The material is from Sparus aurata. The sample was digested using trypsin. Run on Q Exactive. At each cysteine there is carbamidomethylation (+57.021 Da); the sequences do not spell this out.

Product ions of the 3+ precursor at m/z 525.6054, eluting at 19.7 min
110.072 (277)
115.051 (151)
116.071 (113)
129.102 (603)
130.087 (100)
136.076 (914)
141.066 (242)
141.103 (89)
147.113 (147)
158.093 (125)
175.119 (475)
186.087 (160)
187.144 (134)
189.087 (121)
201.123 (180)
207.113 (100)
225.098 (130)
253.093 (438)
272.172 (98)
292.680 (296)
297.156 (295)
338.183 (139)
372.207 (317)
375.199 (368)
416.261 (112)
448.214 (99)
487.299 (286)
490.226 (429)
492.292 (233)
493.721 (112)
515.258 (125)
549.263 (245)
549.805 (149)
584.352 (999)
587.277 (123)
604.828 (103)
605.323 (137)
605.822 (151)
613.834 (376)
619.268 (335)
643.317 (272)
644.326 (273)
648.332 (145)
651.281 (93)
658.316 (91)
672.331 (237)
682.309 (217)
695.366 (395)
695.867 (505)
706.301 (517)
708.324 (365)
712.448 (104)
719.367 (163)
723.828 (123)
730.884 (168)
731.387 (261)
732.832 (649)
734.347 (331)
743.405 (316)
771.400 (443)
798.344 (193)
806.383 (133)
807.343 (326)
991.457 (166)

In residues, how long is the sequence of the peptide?
14 amino acid residues.

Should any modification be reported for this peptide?
No.

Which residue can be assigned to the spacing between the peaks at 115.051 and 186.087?
The distance between the peaks is 71.036, which fits the residue mass of alanine (A), 71.037.

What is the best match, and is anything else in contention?
GGAYQDRDKPAQIR - very high

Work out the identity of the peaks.
- 175.119: y(1)+
- 416.261: y(3)+
- 487.299: y(4)+
- 584.352: y(5)+
- 292.680: y(5)++
- 712.448: y(6)+
- 492.292: y(8)++
- 549.805: y(9)++
- 613.834: y(10)++
- 695.366: y(11)++
- 730.884: y(12)++
- 115.051: b(2)+
- 186.087: b(3)+
- 991.457: b(9)+
- 604.828: y(10)-H2O++
- 605.323: y(10)-NH3++
- 158.093: a(3)+
- 297.156: PAQ internal
- 515.258: DRDK internal
- 136.076: imm(Y)
- 605.822: y(10)-NH3++ iso1
- 695.867: y(11)++ iso1
- 731.387: y(12)++ iso1
Apparently also in the isolation window: ITERDGVTSEDAER, charge 3, m/z 526.59; its peaks: y(3)+ 375.199, y(4)+ 490.226, y(5)+ 619.268, b(6)+ 672.331, y(6)+ 706.301, b(7)+ 771.400